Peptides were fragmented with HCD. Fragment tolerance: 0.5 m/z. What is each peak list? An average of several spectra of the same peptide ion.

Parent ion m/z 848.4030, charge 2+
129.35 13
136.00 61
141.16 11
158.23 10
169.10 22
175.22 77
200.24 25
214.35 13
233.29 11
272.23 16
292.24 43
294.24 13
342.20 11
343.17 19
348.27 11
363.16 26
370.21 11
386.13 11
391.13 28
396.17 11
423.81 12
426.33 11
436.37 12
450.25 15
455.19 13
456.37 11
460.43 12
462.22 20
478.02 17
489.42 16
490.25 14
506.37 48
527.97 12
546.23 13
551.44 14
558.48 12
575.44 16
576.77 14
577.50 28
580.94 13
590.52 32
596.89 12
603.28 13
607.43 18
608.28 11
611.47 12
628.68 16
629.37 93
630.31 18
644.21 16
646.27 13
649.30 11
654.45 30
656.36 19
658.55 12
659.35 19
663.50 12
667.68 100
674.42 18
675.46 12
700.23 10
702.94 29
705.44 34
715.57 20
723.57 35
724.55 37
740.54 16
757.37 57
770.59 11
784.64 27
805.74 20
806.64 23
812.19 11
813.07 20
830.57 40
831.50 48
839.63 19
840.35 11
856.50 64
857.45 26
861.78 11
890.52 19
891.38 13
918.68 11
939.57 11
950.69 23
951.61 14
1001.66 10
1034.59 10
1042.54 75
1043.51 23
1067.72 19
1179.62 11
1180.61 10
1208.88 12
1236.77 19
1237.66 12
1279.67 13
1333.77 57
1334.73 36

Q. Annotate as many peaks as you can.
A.
- 136.00: Y immonium
- 175.22: y1
- 272.23: y2-H2O
- 292.24: b3
- 363.16: b4
- 590.52: y10^2+
- 629.37: y6
- 630.31: y6 isotope
- 654.45: b7
- 667.68: y12^2+
- 702.94: y13^2+
- 757.37: y7
- 784.64: y14^2+
- 813.07: y15^2+
- 839.63: precursor-H2O^2+
- 840.35: b8
- 856.50: y8
- 857.45: y8 isotope
- 939.57: b9
- 1042.54: y9
- 1043.51: y9 isotope
- 1179.62: y10
- 1236.77: y11
- 1237.66: y11 isotope
- 1333.77: y12
- 1334.73: y12 isotope

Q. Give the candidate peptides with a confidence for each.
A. AGYAPGHWVQPGQGDR (prob. 99%)

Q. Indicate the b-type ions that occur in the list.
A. b3, b4, b7, b8 and b9.

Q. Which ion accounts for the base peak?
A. That's y12^2+ at m/z 667.68, in other words the last 12 residues (PGHWVQPGQGDR), charge 2+.

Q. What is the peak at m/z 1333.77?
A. The ion observed at m/z 1333.77 is y12. It represents the last 12 residues (PGHWVQPGQGDR), charge 1+.